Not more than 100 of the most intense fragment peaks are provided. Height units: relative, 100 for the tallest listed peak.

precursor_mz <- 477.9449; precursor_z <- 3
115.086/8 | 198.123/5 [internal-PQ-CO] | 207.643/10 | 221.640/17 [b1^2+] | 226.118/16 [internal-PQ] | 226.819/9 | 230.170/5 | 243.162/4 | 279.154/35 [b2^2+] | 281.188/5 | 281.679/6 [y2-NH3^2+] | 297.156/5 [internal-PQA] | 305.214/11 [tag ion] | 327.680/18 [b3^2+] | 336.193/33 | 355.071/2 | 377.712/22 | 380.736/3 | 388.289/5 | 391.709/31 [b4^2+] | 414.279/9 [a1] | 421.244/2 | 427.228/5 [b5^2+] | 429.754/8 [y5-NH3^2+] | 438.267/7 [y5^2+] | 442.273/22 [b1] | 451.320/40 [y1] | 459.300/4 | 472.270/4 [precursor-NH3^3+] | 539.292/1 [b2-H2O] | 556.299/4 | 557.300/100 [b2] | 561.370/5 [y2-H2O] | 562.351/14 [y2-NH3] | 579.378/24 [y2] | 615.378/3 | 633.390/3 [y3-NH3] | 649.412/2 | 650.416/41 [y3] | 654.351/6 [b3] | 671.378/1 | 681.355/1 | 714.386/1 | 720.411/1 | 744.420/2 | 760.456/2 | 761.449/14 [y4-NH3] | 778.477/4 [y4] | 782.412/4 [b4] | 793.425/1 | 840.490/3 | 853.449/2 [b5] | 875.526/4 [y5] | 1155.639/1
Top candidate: [+304.2071]-HDPQAQK[+304.2071]
P(correct): 99%
Mods: a TMTpro tag on the N-terminus and a TMTpro tag on K7
Elemental formula: C50[13C]14H104N14[15N]4O18
Monoisotopic mass: 1430.8127 Da
Mass error: +0.1 ppm
Share of listed intensity explained: 78%
Bonds covered: 6 of 6
Observed mass: 1430.813 Da
Stretches of unproven order: none

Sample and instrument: Digestion: trypsin. Instrument | Orbitrap Fusion Lumos.